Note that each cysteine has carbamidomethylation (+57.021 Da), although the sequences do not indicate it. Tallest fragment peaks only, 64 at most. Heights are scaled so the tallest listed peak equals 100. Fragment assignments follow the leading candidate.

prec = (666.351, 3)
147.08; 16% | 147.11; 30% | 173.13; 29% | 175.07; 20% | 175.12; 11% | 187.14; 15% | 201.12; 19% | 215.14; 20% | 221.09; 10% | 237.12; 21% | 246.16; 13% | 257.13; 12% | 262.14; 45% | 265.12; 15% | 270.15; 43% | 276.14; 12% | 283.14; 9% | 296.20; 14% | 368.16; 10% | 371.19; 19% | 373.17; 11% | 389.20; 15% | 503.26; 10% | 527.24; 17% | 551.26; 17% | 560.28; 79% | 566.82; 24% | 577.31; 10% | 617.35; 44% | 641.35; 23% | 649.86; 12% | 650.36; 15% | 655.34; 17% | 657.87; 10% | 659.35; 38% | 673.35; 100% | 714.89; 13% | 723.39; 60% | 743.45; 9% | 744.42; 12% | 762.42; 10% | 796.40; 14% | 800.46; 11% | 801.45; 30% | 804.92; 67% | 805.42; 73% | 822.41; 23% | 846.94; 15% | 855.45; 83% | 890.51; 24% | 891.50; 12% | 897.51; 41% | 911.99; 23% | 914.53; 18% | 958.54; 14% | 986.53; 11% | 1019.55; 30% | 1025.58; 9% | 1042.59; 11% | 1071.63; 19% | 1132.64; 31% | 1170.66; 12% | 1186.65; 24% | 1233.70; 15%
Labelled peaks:
y1 147.11
y2 262.14
y6 673.35
y7 801.45
y8 914.53
y9 1042.59
y10 1170.66
y11^2 649.86
y12^2 723.39
y13^2 804.92
y14^2 855.45
y15^2 911.99
b2 175.07
b4 389.20
y3-18 373.17
y6-18 655.34
y8-17 897.51
y9-17 1025.58
y10-17^2 577.31
y11-17^2 641.35
y12-17^2 714.89
y13-17^2 796.40
y14-17^2 846.94
b3-18 270.15
b4-18 371.19
a2 147.08
int. SL-28 173.13
int. LT-28 187.14
int. SL 201.12
int. LT 215.14
int. TY-28 237.12
int. QQ 257.13
int. TY 265.12
int. FQ 276.14
int. PGKED 527.24
y13^2 iso1 805.42
Plausible peptides:
1. SSLTYFQQQLKPGKEDK (99%)
PTMs: none
Chemical formula: C89H141N23O29
Theoretical neutral mass: 1996.0266 Da
Matched intensity: 64%
Protein match: Lysine-specific demethylase 2B (KDM2B, Q8NHM5)

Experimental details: The biological material was derived from Homo sapiens. Conditions of this sample: method: label-free. For digestion, trypsin was used. Peptides were fragmented with HCD.